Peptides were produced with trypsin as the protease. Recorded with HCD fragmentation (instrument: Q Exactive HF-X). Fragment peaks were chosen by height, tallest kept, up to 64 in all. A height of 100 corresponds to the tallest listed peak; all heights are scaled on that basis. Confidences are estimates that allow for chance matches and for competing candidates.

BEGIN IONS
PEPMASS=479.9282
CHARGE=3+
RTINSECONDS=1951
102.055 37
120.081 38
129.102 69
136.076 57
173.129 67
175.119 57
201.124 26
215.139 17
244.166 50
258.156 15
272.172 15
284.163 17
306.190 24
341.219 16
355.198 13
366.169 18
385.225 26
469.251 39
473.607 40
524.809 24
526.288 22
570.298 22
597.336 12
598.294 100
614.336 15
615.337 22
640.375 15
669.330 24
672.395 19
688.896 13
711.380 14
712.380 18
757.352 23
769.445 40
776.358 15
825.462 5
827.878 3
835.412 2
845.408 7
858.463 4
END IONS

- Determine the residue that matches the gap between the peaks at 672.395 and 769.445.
  That is a gap of 97.050, so it matches proline (P) (residue mass 97.053).

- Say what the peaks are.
  y(2) at 244.166; y(6) at 672.395; y(7) at 769.445; y(7) 2+ at 385.225; b(2) at 258.156; b(4) at 469.251; b(5) at 598.294; b(6) at 669.330; y(1)-H2O at 129.102; y(3)-H2O at 355.198; b(8)-H2O at 835.412; a(5) at 570.298; int PSV at 284.163; int PSVLE at 526.288; imm. E at 102.055

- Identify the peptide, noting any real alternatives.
  RTPNEAPSVLEPK 99%

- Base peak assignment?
  m/z 598.294, ion b(5), the first 5 residues (RTPNE), charge 1+.

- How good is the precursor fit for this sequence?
  Expected m/z 479.9281; deviation +0.3 ppm.

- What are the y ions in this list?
  y2, y6 and y7.